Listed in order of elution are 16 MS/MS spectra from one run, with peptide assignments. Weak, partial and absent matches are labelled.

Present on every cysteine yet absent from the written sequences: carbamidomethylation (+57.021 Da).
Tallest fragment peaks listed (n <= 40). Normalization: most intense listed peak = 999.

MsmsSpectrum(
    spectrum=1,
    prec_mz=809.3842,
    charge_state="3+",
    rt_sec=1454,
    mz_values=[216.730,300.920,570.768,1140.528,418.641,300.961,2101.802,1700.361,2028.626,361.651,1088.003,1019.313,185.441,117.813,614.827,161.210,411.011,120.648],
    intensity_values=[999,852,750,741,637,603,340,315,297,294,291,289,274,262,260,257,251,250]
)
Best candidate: no peptide assigned

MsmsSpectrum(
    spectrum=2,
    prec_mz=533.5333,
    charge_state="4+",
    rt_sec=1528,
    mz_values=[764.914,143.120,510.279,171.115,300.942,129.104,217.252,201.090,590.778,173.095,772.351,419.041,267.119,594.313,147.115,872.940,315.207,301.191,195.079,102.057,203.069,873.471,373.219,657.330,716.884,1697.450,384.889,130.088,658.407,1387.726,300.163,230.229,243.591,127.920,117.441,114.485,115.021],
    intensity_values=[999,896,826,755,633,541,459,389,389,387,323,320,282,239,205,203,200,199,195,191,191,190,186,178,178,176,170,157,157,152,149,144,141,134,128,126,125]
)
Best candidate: no reliable match

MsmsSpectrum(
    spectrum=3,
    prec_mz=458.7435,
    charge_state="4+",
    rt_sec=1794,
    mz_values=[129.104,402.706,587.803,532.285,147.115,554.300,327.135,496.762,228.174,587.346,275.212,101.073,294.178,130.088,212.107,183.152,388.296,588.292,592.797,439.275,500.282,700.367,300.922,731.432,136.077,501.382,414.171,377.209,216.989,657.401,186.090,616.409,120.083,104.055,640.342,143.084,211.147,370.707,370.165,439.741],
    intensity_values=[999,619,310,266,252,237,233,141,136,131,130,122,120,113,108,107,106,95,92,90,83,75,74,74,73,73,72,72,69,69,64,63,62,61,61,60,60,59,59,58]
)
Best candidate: KVPNDSQANM(+15.99)DDILKK (99%)
Molecular formula: C76H130N22O28S
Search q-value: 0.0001
Explained peaks: 129.10 -> y1-H2O+ | 587.80 -> y10-NH3++ | 532.29 -> y9++ | 147.12 -> y1+ | 554.30 -> b5+ | 327.14 -> internal PND | 496.76 -> y8++ | 228.17 -> b2+ | 275.21 -> y2+ | 101.07 -> Q immonium | 130.09 -> y1-NH3+ | 388.30 -> y3+ | 439.28 -> b4+ | 500.28 -> y9-CH4SO++ | 731.43 -> y6+ | 501.38 -> y4+ | 616.41 -> y5+ | 104.06 -> M immonium | 211.15 -> b2-NH3+ | 439.74 -> y7++

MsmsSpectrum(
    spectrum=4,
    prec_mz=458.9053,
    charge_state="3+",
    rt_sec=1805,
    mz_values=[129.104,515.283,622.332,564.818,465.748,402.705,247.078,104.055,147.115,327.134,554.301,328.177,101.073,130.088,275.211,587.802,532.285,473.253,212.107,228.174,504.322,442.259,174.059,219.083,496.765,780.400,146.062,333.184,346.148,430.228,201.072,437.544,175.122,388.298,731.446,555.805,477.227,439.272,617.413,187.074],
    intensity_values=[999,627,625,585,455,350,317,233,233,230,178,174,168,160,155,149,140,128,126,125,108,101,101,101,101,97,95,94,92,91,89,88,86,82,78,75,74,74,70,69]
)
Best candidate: MDVVATREPGGSR (98%)
Molecular formula: C55H95N19O20S
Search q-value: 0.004
Source protein: Thymidylate kinase (tmk, A0A2R8A406)
Explained peaks: 515.28 -> y10++ | 622.33 -> y12++ | 564.82 -> y11++ | 465.75 -> y9++ | 247.08 -> b2+ | 104.06 -> M immonium | 473.25 -> y5+ | 212.11 -> internal PGG | 219.08 -> a2+ | 346.15 -> b3+ | 430.23 -> y8++ | 175.12 -> y1+

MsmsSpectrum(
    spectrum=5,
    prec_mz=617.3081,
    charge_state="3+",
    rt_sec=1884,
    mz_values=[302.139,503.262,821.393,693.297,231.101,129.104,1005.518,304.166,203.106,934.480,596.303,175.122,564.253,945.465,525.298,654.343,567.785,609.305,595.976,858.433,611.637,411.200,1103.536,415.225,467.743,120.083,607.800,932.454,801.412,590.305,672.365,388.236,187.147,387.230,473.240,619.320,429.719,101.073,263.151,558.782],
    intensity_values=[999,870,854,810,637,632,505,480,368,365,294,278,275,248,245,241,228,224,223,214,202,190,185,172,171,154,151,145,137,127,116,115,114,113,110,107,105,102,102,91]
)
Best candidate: KM(+15.99)TELQGTSGFEHNVR (99%)
Molecular formula: C77H124N24O27S
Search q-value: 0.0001
Source protein: Glutamyl aminopeptidase (pepA, A0AAW8R9U3)
Explained peaks: 175.12 -> y1+ | 945.47 -> y8+ | 525.30 -> y4+ | 654.34 -> y5+ | 595.98 -> prec-CH4SO+++ | 858.43 -> y7+ | 611.64 -> prec-NH3+++ | 1103.54 -> y10+ | 120.08 -> F immonium | 801.41 -> y6+ | 388.24 -> y3+ | 473.24 -> y8++ | 619.32 -> b5+ | 429.72 -> y7++ | 101.07 -> Q immonium | 263.15 -> y4++

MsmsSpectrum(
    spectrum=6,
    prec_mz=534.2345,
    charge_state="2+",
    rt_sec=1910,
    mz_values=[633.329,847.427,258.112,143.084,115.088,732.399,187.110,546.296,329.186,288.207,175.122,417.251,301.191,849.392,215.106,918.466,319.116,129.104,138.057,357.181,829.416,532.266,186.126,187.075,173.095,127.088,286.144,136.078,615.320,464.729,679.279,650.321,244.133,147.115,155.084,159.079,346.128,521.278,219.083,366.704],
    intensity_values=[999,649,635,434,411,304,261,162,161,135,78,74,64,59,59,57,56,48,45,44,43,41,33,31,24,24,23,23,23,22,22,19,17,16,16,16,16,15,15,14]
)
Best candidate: AM(+15.99)GIDEEMR (80%); alternatively AMGIDEEM(+15.99)R (5%)
Too few site-determining ions to place the modification firmly.
Source protein: GTPase Obg (obgE, A0A2R7ZZN9)
Explained peaks under the best match: 175.12 -> y1+ | 849.39 -> y7+ | 679.28 -> y5+ | 219.08 -> b2+

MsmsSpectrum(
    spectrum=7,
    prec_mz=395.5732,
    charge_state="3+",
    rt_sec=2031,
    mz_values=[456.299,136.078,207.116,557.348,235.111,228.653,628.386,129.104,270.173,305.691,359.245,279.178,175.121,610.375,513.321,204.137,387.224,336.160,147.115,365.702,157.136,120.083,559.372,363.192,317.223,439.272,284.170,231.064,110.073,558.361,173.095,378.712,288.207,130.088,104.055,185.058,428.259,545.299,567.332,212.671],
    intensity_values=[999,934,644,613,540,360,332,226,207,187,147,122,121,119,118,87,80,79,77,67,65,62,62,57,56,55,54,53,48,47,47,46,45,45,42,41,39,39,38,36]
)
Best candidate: not identified

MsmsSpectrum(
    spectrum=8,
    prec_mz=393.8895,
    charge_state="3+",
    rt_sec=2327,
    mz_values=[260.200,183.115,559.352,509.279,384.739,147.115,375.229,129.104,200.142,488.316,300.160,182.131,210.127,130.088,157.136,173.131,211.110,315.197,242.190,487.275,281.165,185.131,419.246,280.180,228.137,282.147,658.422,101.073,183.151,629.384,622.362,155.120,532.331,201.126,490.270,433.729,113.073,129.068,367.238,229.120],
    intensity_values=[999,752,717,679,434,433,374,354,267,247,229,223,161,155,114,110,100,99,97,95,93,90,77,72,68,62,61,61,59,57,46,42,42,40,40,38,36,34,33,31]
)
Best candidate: SLLAEKDFTR (45%); alternatively none of these (55%)
Explained peaks: 183.12 -> b2-H2O+ | 173.13 -> a2+ | 201.13 -> b2+ | 490.27 -> y8++ | 433.73 -> y7++ | 367.24 -> b4-H2O+

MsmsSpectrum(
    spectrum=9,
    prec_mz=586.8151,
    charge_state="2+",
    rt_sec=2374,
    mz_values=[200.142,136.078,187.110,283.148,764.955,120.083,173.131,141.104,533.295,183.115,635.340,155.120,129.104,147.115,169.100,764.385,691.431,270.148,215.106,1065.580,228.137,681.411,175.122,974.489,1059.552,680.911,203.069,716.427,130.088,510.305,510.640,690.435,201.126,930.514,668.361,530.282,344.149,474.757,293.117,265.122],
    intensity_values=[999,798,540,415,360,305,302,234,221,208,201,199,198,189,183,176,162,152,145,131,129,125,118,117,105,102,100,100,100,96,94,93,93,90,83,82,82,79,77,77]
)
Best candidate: (-17.03)-QIALECATKR (90%)
Molecular formula: C49H85N15O16S
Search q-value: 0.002
Explained peaks: 635.34 -> y5+ | 764.39 -> y6+ | 175.12 -> y1+ | 474.76 -> y8++

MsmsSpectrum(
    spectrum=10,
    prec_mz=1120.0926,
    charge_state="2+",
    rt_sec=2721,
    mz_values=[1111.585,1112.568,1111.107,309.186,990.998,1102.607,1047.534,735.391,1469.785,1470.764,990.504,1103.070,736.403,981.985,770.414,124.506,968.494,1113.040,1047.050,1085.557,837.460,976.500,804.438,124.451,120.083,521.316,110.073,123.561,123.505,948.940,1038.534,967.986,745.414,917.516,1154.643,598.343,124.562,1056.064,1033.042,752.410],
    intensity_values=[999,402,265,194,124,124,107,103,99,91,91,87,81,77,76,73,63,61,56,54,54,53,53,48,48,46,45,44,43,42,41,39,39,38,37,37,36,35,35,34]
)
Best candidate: QGGVSILDVREPNEFSGGHIK (60%); alternatively none of these (40%)
Explained peaks: 1111.59 -> prec-NH3++ | 991.00 -> y18-NH3++ isotope | 1047.53 -> y20-NH3++ | 735.39 -> y13++ | 990.50 -> y18-NH3++ | 981.99 -> b19-NH3++ | 770.41 -> b8+ | 1047.05 -> y20-H2O++ | 1085.56 -> y10+ | 120.08 -> F immonium | 110.07 -> H immonium | 1056.06 -> y20++

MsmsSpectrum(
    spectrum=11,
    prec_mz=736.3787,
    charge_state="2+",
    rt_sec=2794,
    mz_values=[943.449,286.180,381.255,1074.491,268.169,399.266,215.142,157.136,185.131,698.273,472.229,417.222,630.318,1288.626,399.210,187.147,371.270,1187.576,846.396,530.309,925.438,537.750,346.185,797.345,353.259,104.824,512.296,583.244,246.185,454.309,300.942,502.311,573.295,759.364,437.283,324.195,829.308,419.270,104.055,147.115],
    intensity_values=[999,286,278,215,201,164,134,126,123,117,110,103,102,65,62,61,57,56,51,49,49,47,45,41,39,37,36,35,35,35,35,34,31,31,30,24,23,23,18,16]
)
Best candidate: no reliable match

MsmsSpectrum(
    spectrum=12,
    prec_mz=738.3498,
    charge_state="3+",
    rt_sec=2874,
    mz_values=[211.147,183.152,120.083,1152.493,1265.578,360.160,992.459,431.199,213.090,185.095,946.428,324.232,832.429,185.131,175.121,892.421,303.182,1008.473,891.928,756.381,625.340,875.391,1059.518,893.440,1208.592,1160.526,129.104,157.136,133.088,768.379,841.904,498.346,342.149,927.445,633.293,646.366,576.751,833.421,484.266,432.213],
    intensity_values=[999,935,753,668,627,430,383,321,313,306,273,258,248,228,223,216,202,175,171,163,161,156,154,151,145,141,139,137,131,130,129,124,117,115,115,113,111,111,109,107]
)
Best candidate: DPFATM(+15.99)GNGVSLNHMYSVTR (90%)
Molecular formula: C94H145N27O31S2
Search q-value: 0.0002
Source protein: Arginine deiminase (arcA, A0AAW8RAT9)
Explained peaks: 120.08 -> F immonium | 360.16 -> b3+ | 431.20 -> b4+ | 213.09 -> b2+ | 185.10 -> a2+ | 175.12 -> y1+ | 891.93 -> y16++ | 756.38 -> y6+ | 625.34 -> y5+ | 893.44 -> y7+ | 342.15 -> b3-H2O+ | 927.45 -> y17++

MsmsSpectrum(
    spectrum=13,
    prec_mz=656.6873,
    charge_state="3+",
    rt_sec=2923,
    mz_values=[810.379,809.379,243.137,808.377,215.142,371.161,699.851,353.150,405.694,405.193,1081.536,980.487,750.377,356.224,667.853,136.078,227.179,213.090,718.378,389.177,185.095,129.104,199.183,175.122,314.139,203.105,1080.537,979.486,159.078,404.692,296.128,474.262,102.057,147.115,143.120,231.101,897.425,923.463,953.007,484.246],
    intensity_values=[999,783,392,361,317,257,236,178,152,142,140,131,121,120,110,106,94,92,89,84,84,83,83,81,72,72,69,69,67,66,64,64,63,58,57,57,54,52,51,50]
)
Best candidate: IELLTPYQINM(+15.99)DM(+15.99)VKK (90%)
Molecular formula: C87H146N20O27S2
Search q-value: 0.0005
Source protein: Ornithine carbamoyltransferase (argF, A0AAW8R9Z6)
Explained peaks: 243.14 -> b2+ | 215.14 -> a2+ | 699.85 -> y11++ | 750.38 -> y12++ | 356.22 -> b3+ | 667.85 -> y11-CH4SO++ | 136.08 -> Y immonium | 718.38 -> y12-CH4SO++ | 129.10 -> y1-H2O+ | 102.06 -> E immonium | 147.12 -> y1+ | 897.43 -> y7+

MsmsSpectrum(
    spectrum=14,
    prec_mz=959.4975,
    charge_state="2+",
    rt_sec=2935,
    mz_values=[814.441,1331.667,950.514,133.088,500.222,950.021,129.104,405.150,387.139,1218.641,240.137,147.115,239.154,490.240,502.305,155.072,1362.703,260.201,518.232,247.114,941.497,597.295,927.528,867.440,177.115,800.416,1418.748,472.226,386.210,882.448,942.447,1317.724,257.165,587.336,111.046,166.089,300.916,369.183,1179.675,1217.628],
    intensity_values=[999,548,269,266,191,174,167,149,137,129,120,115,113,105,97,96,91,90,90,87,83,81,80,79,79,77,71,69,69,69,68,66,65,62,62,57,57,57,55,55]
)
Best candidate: AISMAFDKQSYSDTILK (60%); alternatively none of these (40%)
Explained peaks: 147.12 -> y1+ | 260.20 -> y2+ | 867.44 -> y15++

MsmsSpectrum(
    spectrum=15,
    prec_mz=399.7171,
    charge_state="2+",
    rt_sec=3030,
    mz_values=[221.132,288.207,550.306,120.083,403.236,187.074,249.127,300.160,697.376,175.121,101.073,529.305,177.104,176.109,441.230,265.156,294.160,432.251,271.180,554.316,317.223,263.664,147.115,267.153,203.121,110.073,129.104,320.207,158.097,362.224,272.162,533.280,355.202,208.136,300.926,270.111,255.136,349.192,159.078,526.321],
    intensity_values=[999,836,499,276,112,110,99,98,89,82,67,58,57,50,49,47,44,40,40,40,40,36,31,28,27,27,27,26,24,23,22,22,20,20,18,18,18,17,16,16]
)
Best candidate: no peptide assigned

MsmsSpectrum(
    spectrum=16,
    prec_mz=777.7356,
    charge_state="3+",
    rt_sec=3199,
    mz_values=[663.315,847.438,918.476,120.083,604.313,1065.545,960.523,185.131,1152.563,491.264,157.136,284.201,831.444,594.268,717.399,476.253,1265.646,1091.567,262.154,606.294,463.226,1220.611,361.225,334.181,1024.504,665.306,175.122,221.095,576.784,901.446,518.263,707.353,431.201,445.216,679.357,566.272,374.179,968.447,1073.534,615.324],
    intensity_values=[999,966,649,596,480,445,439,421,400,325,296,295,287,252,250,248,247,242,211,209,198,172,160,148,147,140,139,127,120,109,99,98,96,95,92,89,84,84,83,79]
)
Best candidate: no confident match

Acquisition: The sample: material: bacterial cells; medium: meat simulation medium; time: exponential growth phase. Digestion enzyme: trypsin. Spectra were recorded on Q Exactive HF-X using HCD fragmentation.